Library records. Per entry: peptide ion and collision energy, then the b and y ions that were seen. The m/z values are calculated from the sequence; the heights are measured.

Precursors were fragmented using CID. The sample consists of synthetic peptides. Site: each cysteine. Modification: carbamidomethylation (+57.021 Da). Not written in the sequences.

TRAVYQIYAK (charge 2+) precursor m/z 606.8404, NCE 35
218.150 20 y2
258.156 5 b2
311.682 2 y5(2+)
329.193 2 b3
360.195 6 b6(2+)
381.213 45 y3
416.737 12 b7(2+)
428.262 10 b4
494.297 12 y4
498.269 9 b8(2+)
533.788 4 b9(2+)
556.317 4 y9(2+)
591.325 11 b5
622.356 5 y5
719.383 45 b6
785.419 11 y6
832.468 100 b7
884.488 4 y7
955.525 21 y8
995.531 63 b8
1066.568 72 b9

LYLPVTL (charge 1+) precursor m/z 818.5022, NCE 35
233.150 2 y2
390.239 2 b3
429.271 100 y4
487.292 1 b4
542.355 20 y5
586.360 20 b5
687.408 31 b6

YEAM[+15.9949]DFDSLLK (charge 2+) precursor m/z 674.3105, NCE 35
260.197 5 y2
293.113 31 b2
364.150 7 b3
373.281 3 y3
460.313 16 y4
492.739 3 y8(2+)
511.186 7 b4
528.258 27 y9(2+)
575.340 14 y5
592.779 4 y10(2+)
626.213 9 b5
722.408 15 y6
773.281 4 b6
837.435 32 y7
888.308 10 b7
975.340 3 b8
984.471 21 y8
1055.508 100 y9
1088.424 4 b9
1184.550 5 y10
1201.508 7 b10

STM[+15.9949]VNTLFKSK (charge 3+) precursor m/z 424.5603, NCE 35
189.087 14 b2
234.145 3 y2
255.158 4 y4(2+)
311.700 5 y5(2+)
336.122 3 b3
362.240 9 y3
419.245 94 y7(2+)
435.191 1 b4
468.779 37 y8(2+)
509.308 46 y4
542.297 100 y9(2+)
563.284 6 b10(2+)
592.821 10 y10(2+)
622.392 8 y5
650.281 6 b6
723.440 1 y6

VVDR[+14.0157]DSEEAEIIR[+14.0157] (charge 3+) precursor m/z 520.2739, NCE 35
189.135 8 y1
199.144 8 b2
272.676 2 y4(2+)
302.219 17 y2
308.195 4 y5(2+)
314.171 2 b3
343.677 2 b6(2+)
372.716 5 y6(2+)
408.198 5 b7(2+)
415.303 21 y3
437.237 5 y7(2+)
472.720 37 b8(2+)
480.753 3 y8(2+)
484.288 4 b4
508.238 50 b9(2+)
538.267 1 y9(2+)
544.345 24 y4
572.759 21 b10(2+)
599.315 3 b5
615.382 18 y5
623.325 6 y10(2+)
629.302 26 b11(2+)
680.839 100 y11(2+)
685.844 10 b12(2+)
686.347 12 b6
730.373 11 y12(2+)
744.425 7 y6
815.389 7 b7
944.432 4 b8
1015.469 1 b9
1144.512 2 b10

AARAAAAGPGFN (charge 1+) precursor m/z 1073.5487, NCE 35
299.183 1 b3
370.220 4 b4
434.203 18 y4
441.257 8 b5
491.225 23 y5
512.294 12 b6
562.262 7 y6
583.331 24 b7
633.299 5 y7
640.353 33 b8
704.336 2 y8
737.405 5 b9
775.373 2 y9
794.427 16 b10
931.474 29 y10
941.495 100 b11
1002.512 4 y11

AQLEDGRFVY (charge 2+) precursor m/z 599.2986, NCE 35
182.081 12 y1
200.103 11 b2
281.150 5 y2
313.187 7 b3
428.218 2 y3
442.230 9 b4
443.209 6 y7(2+)
459.227 7 b8(2+)
499.751 33 y8(2+)
508.762 100 b9(2+)
557.257 4 b5
563.780 4 y9(2+)
584.319 1 y4
641.341 6 y5
756.367 13 y6
770.379 6 b7
885.410 15 y7
917.448 14 b8
998.494 28 y8
1016.516 48 b9

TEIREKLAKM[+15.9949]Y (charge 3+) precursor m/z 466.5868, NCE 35
182.081 11 y1
231.098 17 b2
321.170 9 y5(2+)
329.117 13 y2
344.182 2 b3
379.214 11 b6(2+)
385.217 13 y6(2+)
435.756 49 b7(2+)
457.212 28 y3
528.249 30 y4
535.322 26 b9(2+)
584.331 100 y9(2+)
608.840 13 b10(2+)
629.325 4 b5
641.333 17 y5
648.853 11 y10(2+)
757.420 11 b6

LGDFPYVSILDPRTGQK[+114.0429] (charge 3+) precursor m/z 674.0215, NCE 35
261.156 8 y1
286.140 21 b3
389.214 2 y2
400.722 63 y6(2+)
433.208 18 b4
446.236 1 y3
458.236 4 y7(2+)
514.778 5 y8(2+)
530.261 7 b5
547.283 3 y4
571.320 3 y9(2+)
614.836 12 y10(2+)
664.370 6 y11(2+)
693.324 2 b6
703.385 1 y5
737.390 5 b13(2+)
745.902 12 y12(2+)
787.914 1 b14(2+)
792.393 8 b7
794.428 100 y13(2+)
800.437 47 y6
816.425 2 b15(2+)
867.962 27 y14(2+)
879.425 4 b8
880.454 12 b16(2+)
915.464 14 y7
925.476 31 y15(2+)
953.987 26 y16(2+)
992.509 6 b9
1028.548 7 y8
1105.593 2 b10
1141.632 1 y9
1220.620 17 b11
1228.664 3 y10
1327.733 1 y11